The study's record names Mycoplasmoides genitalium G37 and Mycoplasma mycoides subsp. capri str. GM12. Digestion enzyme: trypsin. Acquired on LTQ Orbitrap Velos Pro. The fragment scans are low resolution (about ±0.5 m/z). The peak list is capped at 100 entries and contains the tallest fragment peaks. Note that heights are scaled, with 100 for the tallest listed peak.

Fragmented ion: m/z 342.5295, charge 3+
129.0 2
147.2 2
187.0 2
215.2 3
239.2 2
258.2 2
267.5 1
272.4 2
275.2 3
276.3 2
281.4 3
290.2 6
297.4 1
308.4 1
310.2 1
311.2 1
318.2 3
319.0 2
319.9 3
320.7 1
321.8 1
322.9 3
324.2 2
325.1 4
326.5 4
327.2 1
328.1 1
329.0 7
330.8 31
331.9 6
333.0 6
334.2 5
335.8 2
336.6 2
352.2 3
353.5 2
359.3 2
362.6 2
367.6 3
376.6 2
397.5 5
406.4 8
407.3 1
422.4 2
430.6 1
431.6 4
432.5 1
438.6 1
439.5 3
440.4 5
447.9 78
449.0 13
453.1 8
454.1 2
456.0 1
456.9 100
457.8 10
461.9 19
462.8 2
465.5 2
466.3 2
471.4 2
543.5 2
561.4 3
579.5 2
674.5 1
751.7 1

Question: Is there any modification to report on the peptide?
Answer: No modifications to list.

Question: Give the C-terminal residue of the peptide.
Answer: K = lysine.

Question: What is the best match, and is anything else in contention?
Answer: ITHLNTAQK
Probability: 99%
Also possible: n/a

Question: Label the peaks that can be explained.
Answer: 147.2 [y1], 275.2 [y2], 406.4 [y7^2], 456.9 [y8^2], 215.2 [b2], 352.2 [b3], 579.5 [b5], 290.2 [b5^2], 440.4 [b8^2], 447.9 [y8-H2O^2]